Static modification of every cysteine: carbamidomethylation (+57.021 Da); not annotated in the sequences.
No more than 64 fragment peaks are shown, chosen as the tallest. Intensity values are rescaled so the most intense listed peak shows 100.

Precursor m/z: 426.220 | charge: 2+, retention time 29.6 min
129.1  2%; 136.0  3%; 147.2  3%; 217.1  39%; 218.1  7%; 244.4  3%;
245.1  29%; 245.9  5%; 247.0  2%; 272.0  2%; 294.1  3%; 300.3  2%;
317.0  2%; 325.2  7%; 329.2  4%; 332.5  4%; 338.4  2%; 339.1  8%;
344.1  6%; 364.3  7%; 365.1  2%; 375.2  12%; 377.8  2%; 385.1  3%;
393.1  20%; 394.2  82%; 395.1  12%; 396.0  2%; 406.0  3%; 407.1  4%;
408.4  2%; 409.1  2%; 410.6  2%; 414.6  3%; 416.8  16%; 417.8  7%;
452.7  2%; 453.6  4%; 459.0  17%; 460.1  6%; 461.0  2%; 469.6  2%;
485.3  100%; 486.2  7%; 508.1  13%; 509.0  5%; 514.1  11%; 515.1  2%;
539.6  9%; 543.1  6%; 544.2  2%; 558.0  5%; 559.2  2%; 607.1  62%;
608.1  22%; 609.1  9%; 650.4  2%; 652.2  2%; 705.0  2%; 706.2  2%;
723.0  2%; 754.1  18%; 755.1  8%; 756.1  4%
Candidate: PFVDVM[+15.9949]K
Reliability: 99%
Molecular formula: C39H62N8O11S | Monoisotopic mass: 850.4259 Da | Intensity explained: 41% | Cleavages seen: 5 of 6 | Neutral mass: 850.425 Da
What each peak is:
ion	m/z
a2	217.1
b2	245.1
y2	294.1
b3	344.1
y3	393.1
p-H2O++	416.8
b4	459.0
b4 iso1	460.1
y4	508.1
y4 iso1	509.0
y5	607.1
y5 iso1	608.1
y6	754.1
y6 iso1	755.1

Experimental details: Protease for the digest: trypsin. Fragmentation was carried out by CID. Fragments were measured at unit resolution, so match them within 0.5 m/z.